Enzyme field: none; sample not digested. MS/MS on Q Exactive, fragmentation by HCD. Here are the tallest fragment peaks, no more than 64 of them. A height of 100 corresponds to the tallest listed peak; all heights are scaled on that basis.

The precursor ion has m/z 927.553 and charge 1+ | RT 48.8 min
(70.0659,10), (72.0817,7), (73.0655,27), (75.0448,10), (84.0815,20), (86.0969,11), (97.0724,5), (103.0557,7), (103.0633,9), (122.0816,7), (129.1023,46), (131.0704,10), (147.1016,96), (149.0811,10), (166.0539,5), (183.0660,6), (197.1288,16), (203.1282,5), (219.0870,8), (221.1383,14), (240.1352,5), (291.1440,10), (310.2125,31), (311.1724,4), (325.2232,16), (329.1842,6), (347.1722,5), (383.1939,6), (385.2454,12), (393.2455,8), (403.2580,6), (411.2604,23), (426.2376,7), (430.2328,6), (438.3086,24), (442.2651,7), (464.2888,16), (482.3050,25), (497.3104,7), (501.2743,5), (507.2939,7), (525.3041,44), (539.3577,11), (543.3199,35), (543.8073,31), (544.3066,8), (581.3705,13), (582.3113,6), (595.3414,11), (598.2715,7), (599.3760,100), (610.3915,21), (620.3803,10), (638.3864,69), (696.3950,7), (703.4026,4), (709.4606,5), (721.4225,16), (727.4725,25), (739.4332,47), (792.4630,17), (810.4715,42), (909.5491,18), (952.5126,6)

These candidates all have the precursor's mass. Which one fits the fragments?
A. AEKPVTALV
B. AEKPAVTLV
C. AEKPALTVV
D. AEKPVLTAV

Choice D, AEKPVLTAV. b and y ion matches: 7 for A, 5 for B, 5 for C and 9 for D.

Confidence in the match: 0.99
Peak identities:
70.0659 → P immonium
72.0817 → V immonium
84.0815 → K-NH3 immonium
86.0969 → L/I immonium
197.1288 → PV internal
310.2125 → PVL internal
325.2232 → KPV internal
329.1842 → b3
385.2454 → y4-H2O
403.2580 → y4
411.2604 → PVLT internal
426.2376 → b4
438.3086 → KPVL internal
497.3104 → a5
507.2939 → b5-H2O
525.3041 → b5
581.3705 → y6-H2O
599.3760 → y6
610.3915 → a6
620.3803 → b6-H2O
638.3864 → b6
709.4606 → y7-H2O
721.4225 → b7-H2O
727.4725 → y7
739.4332 → b7
792.4630 → b8-H2O
810.4715 → b8
909.5491 → prec-H2O